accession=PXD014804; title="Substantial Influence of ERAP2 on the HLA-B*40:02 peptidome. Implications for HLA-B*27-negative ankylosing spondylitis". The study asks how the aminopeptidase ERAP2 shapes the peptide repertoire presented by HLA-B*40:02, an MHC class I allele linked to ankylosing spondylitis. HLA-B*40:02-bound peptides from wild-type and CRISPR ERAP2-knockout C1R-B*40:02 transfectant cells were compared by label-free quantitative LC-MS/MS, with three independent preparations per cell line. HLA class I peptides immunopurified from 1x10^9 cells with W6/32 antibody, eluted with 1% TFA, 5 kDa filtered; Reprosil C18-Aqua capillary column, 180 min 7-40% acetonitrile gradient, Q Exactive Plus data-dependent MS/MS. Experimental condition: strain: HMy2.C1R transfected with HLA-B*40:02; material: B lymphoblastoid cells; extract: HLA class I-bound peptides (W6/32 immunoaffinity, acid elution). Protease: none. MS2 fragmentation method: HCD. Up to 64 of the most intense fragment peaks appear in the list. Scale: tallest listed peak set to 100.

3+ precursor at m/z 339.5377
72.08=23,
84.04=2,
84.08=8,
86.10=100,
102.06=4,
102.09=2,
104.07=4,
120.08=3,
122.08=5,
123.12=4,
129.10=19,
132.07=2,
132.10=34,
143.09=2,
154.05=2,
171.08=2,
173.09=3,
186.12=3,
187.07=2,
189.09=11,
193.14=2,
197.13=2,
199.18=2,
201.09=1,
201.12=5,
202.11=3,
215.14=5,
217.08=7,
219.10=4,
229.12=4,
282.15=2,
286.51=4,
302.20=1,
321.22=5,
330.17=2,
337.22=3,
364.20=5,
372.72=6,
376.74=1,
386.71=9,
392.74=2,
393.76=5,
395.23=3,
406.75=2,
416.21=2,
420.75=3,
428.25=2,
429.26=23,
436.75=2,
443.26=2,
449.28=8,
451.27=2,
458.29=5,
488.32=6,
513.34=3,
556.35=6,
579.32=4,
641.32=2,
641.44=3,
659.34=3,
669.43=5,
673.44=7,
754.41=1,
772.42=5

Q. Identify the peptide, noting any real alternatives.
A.
  SEKAKDLIL (98%)

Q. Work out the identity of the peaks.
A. 132.10 = y1, 217.08 = b2, 173.09 = b3++, 416.21 = b4, 659.34 = b6, 330.17 = b6++, 772.42 = b7, 386.71 = b7++, 443.26 = b8++, 641.32 = b6-H2O, 754.41 = b7-H2O, 189.09 = a2, 201.12 = internal DL-CO, 229.12 = internal DL, 428.25 = internal AKDL, 84.04 = immonium E-H2O, 84.08 = immonium K-NH3, 86.10 = immonium L/I, 102.06 = immonium E

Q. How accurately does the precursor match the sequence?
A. The deviation from the calculated m/z of 339.5377 is -0.1 ppm.

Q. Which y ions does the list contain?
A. y1.

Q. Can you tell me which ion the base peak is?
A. The ion immonium L/I accounts for m/z 86.10: the immonium ion of leucine or isoleucine.

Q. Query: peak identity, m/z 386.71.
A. m/z 386.71 is labelled b7++, which refers to the first 7 residues (SEKAKDL), charge 2+.